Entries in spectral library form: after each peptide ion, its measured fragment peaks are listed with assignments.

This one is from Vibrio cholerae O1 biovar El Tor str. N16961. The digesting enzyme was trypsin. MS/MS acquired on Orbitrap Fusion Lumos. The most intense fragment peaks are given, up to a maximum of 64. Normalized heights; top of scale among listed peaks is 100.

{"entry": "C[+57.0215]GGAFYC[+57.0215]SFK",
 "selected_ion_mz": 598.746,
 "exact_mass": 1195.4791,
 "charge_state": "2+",
 "masses": [101.071, 110.072, 120.081, 129.066, 129.102, 130.087, 133.043, 136.076, 140.071, 147.113, 175.119, 184.108, 185.091, 198.087, 199.071, 212.103, 216.098, 217.082, 218.060, 230.113, 242.150, 246.156, 247.107, 251.151, 260.197, 275.080, 294.151, 297.122, 302.136, 323.135, 327.130, 341.145, 359.267, 381.216, 418.209, 435.235, 504.212, 541.243, 561.327, 580.316, 589.321, 605.341, 674.411, 675.413, 704.308, 706.388, 818.365, 819.370, 837.470, 838.476, 848.469, 851.377, 853.458, 918.443, 919.491, 922.409, 948.515, 949.513, 954.503, 966.531, 979.433, 982.504, 1036.460, 1069.530],
 "heights": [35, 35, 49, 13, 32, 25, 22, 26, 16, 51, 25, 13, 25, 13, 14, 25, 15, 22, 18, 16, 12, 17, 11, 13, 29, 33, 14, 12, 13, 42, 18, 29, 15, 12, 17, 83, 15, 22, 39, 13, 65, 71, 30, 40, 31, 98, 15, 32, 25, 59, 16, 36, 100, 24, 20, 14, 11, 26, 20, 23, 30, 21, 27, 14],
 "label": ["", "", "imm. F", "", "y(1)-H2O", "y(1)-NH3", "a(1)", "imm. Y", "", "y(1)", "", "", "", "", "", "", "", "", "b(2)", "", "", "", "", "", "", "b(3)", "", "", "", "", "", "", "", "y(3)", "", "", "", "y(4)", "", "", "", "", "", "", "y(5)", "", "", "", "", "", "", "y(6)", "", "", "", "y(7)", "", "", "", "", "y(8)", "", "y(9)", ""]}
Reliability: high, 99%

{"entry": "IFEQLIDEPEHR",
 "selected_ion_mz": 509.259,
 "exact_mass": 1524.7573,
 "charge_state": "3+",
 "masses": [102.055, 110.072, 120.081, 129.103, 131.082, 136.076, 147.113, 157.134, 169.134, 175.119, 177.103, 183.150, 185.129, 185.165, 197.129, 200.104, 201.124, 211.145, 215.138, 233.129, 233.165, 249.125, 249.160, 250.153, 261.124, 277.120, 312.181, 333.189, 345.225, 374.208, 399.254, 432.257, 448.256, 452.732, 485.279, 499.299, 500.310, 538.273, 541.820, 546.257, 547.282, 571.359, 623.352, 627.396, 667.312, 671.879, 688.366, 708.336, 741.469, 743.405, 751.374, 752.367, 782.341, 797.500, 803.449, 804.464, 807.404, 822.406, 895.427, 904.456, 912.526, 969.549, 1008.510, 1082.633],
 "heights": [7, 12, 51, 52, 7, 35, 10, 73, 11, 26, 7, 7, 21, 9, 12, 7, 9, 8, 8, 60, 13, 7, 15, 16, 52, 8, 7, 23, 7, 11, 22, 23, 69, 37, 39, 100, 19, 16, 96, 15, 25, 7, 79, 18, 9, 74, 15, 17, 10, 7, 16, 7, 22, 27, 9, 17, 10, 8, 12, 9, 7, 49, 8, 22],
 "label": ["imm. E", "imm. H", "imm. F", "", "", "", "", "", "", "y(1)", "", "", "", "", "", "", "", "", "", "", "a(2)", "", "", "", "y(4)-NH3^2", "", "y(2)", "", "", "", "", "", "", "", "", "", "", "y(4)", "", "", "", "", "", "", "y(5)", "", "", "", "", "", "", "", "y(6)", "", "", "", "", "", "y(7)", "", "", "", "y(8)", ""]}
Reliability: high, 99%